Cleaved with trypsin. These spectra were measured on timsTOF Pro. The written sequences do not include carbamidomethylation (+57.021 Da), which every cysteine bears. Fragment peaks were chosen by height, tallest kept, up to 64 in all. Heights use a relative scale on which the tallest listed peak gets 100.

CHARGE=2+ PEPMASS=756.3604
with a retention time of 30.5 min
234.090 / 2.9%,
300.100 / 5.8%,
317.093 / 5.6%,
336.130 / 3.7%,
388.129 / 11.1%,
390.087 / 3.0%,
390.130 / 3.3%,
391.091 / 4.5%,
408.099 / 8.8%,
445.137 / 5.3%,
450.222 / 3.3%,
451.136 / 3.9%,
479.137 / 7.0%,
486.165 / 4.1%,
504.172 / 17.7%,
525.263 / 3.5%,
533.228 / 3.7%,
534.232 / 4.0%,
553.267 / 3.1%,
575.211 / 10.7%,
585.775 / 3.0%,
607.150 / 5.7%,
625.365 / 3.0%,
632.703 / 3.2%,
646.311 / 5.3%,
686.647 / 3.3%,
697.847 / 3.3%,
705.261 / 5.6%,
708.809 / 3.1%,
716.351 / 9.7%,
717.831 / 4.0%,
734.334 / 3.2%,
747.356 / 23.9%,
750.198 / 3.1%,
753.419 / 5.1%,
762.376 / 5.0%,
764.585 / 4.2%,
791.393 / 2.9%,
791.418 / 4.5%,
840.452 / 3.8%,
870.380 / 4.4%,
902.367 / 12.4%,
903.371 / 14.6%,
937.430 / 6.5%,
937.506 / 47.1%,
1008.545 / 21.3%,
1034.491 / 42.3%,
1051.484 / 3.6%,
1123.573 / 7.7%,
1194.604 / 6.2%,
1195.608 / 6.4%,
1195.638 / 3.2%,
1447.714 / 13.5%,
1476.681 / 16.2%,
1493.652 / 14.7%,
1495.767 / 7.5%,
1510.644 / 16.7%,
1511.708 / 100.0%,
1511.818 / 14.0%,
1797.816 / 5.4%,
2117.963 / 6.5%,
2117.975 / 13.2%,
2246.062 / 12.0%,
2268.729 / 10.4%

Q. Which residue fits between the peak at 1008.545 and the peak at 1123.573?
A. The two peaks differ by 115.028; this matches aspartate (D), residue mass 115.027.

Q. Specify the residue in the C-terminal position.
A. Lysine, symbol K.

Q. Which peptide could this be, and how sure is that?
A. [Acetyl]-M[Oxidation]QADAPSQLEHVK (almost certain, 99%)

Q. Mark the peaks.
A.
b2-H2O: 300.100
b4-H2O: 486.165
b4: 504.172
b5: 575.211
y5: 625.365
parent-H2O++: 747.356
y6: 753.419
y7: 840.452
y8: 937.506
y9: 1008.545
y10: 1123.573
y11: 1194.604
y11 M+1: 1195.608
parent: 1511.708
Probably mixed in: CSCAPGYALGEDGR/2 at m/z 756.81, with b3 408.099, b4 479.137, y5 533.228, y6 646.311, y9 937.430, y10 1034.491